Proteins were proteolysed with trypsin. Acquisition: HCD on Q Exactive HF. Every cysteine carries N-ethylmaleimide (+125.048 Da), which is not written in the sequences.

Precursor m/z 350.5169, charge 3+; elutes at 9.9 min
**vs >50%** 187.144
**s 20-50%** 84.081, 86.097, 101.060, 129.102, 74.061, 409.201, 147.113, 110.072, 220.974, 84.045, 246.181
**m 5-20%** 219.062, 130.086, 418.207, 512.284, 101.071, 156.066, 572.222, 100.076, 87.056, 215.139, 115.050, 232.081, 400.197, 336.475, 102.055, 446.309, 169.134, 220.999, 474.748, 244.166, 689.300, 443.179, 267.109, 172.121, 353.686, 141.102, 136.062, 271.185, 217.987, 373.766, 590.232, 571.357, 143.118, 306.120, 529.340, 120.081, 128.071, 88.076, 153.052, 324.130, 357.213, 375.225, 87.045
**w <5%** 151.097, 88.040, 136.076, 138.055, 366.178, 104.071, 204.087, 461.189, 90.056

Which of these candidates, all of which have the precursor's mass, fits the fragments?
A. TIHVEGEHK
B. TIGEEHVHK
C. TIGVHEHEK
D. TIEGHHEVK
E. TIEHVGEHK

D (TIEGHHEVK). Match counts for b and y ions: 5 for A, 5 for B, 5 for C, 9 for D and 6 for E.

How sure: almost certain, 99%
Fragment ions:
187.14,a2
84.08,Imm-K-NH3
86.10,Imm-L/I
129.10,y1-H2O
74.06,y1^2+
409.20,y7-H2O^2+
147.11,y1
110.07,Imm-H
84.05,Imm-E-H2O
246.18,y2
130.09,y1-NH3
418.21,y7^2+
512.28,y4
215.14,b2
102.06,Imm-E
474.75,y8^2+
267.11,int(HE)
353.69,y6^2+
306.12,int(EGH-H2O)
324.13,int(EGH)
357.21,y3-H2O
375.23,y3
366.18,int(HEV)
461.19,int(EGHH)